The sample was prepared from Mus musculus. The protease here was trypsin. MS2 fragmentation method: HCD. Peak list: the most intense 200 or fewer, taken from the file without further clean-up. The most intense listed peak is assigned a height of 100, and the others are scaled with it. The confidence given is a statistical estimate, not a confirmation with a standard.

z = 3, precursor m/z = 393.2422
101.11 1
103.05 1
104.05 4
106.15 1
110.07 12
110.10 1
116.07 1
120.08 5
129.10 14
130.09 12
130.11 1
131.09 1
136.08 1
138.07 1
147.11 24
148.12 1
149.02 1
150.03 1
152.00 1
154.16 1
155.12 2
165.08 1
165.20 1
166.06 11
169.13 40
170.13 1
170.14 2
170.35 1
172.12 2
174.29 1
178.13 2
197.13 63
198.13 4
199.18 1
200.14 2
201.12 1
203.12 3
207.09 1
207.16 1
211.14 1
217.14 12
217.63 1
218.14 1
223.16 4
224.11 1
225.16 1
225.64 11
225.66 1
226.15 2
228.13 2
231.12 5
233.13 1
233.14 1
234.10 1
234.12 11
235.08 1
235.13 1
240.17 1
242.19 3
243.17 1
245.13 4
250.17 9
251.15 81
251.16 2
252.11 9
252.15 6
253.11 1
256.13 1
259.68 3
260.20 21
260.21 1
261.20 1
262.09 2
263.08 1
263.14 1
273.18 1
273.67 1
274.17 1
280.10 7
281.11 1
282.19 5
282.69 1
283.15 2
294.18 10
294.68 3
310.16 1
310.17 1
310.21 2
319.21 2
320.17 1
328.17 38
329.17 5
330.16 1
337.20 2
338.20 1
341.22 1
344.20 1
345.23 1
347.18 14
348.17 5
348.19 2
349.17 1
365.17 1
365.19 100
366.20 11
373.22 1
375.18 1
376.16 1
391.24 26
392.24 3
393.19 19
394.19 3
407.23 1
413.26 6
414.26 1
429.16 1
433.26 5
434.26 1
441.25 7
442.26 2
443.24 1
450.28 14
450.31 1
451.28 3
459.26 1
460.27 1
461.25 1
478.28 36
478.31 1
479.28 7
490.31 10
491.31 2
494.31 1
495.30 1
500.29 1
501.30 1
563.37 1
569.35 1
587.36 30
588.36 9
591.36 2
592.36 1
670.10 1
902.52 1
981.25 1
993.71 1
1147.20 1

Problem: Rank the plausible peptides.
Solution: IHNLIPVMLK
Certainty: 0.99
Alternative assignments: none in contention

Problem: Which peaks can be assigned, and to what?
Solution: 101.11 is imm(K) | 104.05 is imm(M) | 110.07 is imm(H) | 129.10 is y1-18 | 130.09 is y1-17 | 130.11 is y1-18 M+1 | 131.09 is y1-17 M+1 | 147.11 is y1 | 148.12 is y1 M+1 | 169.13 is internal PV-28 | 170.14 is internal PV-28 M+1 | 197.13 is internal PV | 198.13 is internal PV M+1 | 200.14 is internal NL-28 | 203.12 is internal VM-28 | 211.14 is internal IP | 217.14 is internal ML-28 | 218.14 is internal ML-28 M+1 | 223.16 is a2 | 224.11 is internal HN-28 | 228.13 is internal NL | 231.12 is internal VM | 233.14 is b2-18 | 242.19 is y2-18 | 243.17 is y2-17 | 245.13 is internal ML | 251.15 is b2 | 252.11 is internal HN | 252.15 is b2 M+1 | 253.11 is internal HN M+1 | 260.20 is y2 | 261.20 is y2 M+1 | 294.18 is y5^2+ | 294.68 is y5^2+ M+1 | 310.21 is internal IPV | 328.17 is internal PVM | 329.17 is internal PVM M+1 | 337.20 is a3 | 338.20 is a3 M+1 | 341.22 is internal NLI | 344.20 is internal VML | 347.18 is b3-18 | 348.17 is b3-17 | 348.19 is b3-18 M+1 | 349.17 is b3-17 M+1 | 365.19 is b3 | 366.20 is b3 M+1 | 373.22 is y3-18 | 391.24 is y3 | 392.24 is y3 M+1 | 441.25 is internal IPVM | 442.26 is internal IPVM M+1 | 450.28 is a4 | 451.28 is a4 M+1 | 460.27 is b4-18 | 461.25 is b4-17 | 478.28 is b4 | 479.28 is b4 M+1 | 490.31 is y4 | 491.31 is y4 M+1 | 563.37 is a5 | 587.36 is y5 | 588.36 is y5 M+1 | 591.36 is b5 | 592.36 is b5 M+1

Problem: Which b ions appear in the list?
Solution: b2, b3, b4 and b5.

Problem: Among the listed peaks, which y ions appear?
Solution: y1, y2, y3, y4 and y5.

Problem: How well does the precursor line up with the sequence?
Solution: Computed m/z 393.2424, giving -0.4 ppm error.